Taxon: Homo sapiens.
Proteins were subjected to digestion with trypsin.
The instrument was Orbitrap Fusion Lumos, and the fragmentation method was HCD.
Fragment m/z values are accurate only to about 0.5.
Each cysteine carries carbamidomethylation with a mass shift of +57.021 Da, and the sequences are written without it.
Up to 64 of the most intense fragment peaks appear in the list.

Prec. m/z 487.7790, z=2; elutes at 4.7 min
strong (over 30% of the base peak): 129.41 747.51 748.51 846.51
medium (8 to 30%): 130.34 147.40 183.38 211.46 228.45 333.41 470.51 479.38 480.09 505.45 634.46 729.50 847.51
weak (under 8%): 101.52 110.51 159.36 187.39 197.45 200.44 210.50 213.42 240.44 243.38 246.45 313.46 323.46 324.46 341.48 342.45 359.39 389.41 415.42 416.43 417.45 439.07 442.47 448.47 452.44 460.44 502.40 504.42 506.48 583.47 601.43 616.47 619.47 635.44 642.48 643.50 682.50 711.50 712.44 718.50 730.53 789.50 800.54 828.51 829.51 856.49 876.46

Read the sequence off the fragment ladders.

The precursor at m/z 487.7790, charge 2+, has a neutral mass of 973.543 Da.

y ladder, starting at 19.018 for water plus a proton, read from the C-terminus:
y1 147.40: +128.38 = K/Q
y2 246.45: +99.05 = V
y3 333.41: +86.96 = S
y4 448.47: +115.06 = D
y5 505.45: +56.98 = G
y6 634.46: +129.01 = E
y7 747.51: +113.05 = L/I
y8 846.51: +99.00 = V
The gap from the last y ion to the whole peptide (MH+) is 128.04, which corresponds to K/Q

The b series goes from the N-terminus, and its starting value is a proton (1.007):
b2 228.45: +227.44 = a gap that could be A + R, or K/Q + V, or L/I + N
b3 341.48: +113.03 = L/I
b4 470.51: +129.03 = E
b6 642.48: +171.97 = a gap that could be A + T, or D + G
b7 729.50: +87.02 = S
MH+ - H2O - last b ion: 227.04 = a gap that could be A + R, or K/Q + V, or L/I + N

With a calculated mass of 973.544 Da, KVLEGDSVK is the matched peptide. These steps cannot tell L from I or K from Q.

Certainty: 0.99
Marked peaks: y1 (147.40), b2 (228.45), y2 (246.45), a3 (313.46), b3-H2O (323.46), y3 (333.41), b3 (341.48), a4 (442.47), y4 (448.47), b4-H2O (452.44), b4 (470.51), y5 (505.45), y5 M+1 (506.48), y6-H2O (616.47), y6 (634.46), y6 M+1 (635.44), b6 (642.48), b6 M+1 (643.50), b7-H2O (711.50), b7-NH3 (712.44), b7 (729.50), y7 (747.51), y7 M+1 (748.51), y8 (846.51), y8 M+1 (847.51)